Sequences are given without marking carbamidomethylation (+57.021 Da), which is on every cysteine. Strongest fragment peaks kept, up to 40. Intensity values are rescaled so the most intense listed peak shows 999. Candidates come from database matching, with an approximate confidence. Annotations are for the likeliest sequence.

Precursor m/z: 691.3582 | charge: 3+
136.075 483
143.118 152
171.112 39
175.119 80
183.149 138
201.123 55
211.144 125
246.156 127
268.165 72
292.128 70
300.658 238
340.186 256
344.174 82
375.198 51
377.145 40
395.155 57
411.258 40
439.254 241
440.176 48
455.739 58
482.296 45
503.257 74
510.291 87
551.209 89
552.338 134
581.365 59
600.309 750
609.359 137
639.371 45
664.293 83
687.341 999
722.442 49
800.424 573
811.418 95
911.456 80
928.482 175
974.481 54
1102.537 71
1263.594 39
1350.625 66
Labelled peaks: 175.12: y(1)+ +R | 246.16: y(2)+ +A | 375.20: y(3)+ +E | 503.26: y(4)+ +Q | 600.31: y(5)+ +P | 300.66: y(5)++ | 687.34: y(6)+ +S | 344.17: y(6)++ | 800.42: y(7)+ +I | 928.48: y(8)+ +Q | 1263.59: y(11)+ +N(deam)GY | 1350.63: y(12)+ +S | 171.11: b(2)+ +GL | 268.17: b(3)+ +P | 510.29: b(5)+ +LE | 609.36: b(6)+ +V | 722.44: b(7)+ +I | 911.46: y(8)-NH3+ | 455.74: y(8)-H2O++ | 143.12: a(2)+ | 482.30: a(5)+ | 581.37: a(6)+ | 183.15: internal LP-CO | 201.12: internal IS | 211.14: internal LP | 292.13: internal YQ | 340.19: internal PLE | 439.25: internal PLEV | 552.34: internal PLEVI | 639.37: internal PLEVIS | 136.08: imm Y
What it could be:
  GLPLEVISN(deam)GYQISPQEAR - 95%
Theoretical neutral mass: 2071.0586 Da; Precursor error: -2.8 ppm; Explained intensity: 91%; Bonds covered: 14 of 18; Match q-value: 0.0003

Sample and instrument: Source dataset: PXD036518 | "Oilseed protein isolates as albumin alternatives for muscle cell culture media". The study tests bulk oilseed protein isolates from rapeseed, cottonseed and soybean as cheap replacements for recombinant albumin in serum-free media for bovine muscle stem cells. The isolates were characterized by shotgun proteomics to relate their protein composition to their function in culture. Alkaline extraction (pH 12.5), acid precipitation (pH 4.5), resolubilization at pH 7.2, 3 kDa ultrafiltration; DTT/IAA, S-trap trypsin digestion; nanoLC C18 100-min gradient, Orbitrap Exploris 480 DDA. Sample conditions: organism: Brassica napus; material: rapeseed protein isolate; extract: alkaline extraction, acid precipitation, soluble at pH 7.2, ultrafiltration 3 kDa. The proteins underwent trypsin digestion. Instrument = Orbitrap Exploris 480; fragmentation = HCD.